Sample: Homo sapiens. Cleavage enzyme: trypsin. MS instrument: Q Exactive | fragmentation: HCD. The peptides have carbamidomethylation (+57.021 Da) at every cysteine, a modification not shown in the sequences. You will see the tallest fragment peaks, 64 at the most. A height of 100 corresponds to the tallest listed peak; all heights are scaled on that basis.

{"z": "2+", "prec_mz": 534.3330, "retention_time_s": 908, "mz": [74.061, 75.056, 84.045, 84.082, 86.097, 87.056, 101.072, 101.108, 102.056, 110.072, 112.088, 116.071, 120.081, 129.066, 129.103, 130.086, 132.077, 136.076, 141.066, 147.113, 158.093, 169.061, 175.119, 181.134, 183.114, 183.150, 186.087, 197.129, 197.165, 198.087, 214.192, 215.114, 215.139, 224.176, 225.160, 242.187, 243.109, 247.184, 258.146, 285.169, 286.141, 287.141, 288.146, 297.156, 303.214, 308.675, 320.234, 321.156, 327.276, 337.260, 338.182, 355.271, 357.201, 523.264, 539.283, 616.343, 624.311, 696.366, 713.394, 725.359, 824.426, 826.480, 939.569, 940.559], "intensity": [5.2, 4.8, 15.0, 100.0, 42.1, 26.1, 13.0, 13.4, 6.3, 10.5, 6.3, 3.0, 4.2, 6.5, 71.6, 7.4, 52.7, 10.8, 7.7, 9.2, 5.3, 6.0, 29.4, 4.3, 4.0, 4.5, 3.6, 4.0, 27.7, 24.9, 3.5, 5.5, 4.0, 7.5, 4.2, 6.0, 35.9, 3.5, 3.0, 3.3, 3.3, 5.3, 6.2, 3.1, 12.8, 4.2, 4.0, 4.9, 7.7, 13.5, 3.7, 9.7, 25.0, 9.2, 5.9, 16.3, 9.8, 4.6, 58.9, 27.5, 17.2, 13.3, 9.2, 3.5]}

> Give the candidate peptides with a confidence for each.
KLLPPSEKR (prob. 0.99)

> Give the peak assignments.
84.045 is imm. E-18, 84.082 is imm. K-17, 86.097 is imm. L/I, 101.108 is a1, 102.056 is imm. E, 112.088 is imm. R-17, 158.093 is y1-17, 175.119 is y1, 214.192 is a2, 224.176 is b2-18, 225.160 is b2-17, 242.187 is b2, 303.214 is y2, 308.675 is y5^2, 327.276 is a3, 337.260 is b3-18, 355.271 is b3, 357.201 is y6^2, 539.283 is internal PPSEK, 616.343 is y5, 696.366 is y6-17, 713.394 is y6, 826.480 is y7, 939.569 is y8

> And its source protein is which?
Heterogeneous nuclear ribonucleoprotein U-like protein 2 (HNRNPUL2, Q1KMD3), residues 631 to 639.

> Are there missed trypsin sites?
n = 2; after K1 and K8.

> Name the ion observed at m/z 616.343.
mz=616.343; ion=y5; description=the last 5 residues (PSEKR), charge 1+

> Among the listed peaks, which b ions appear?
b2 and b3.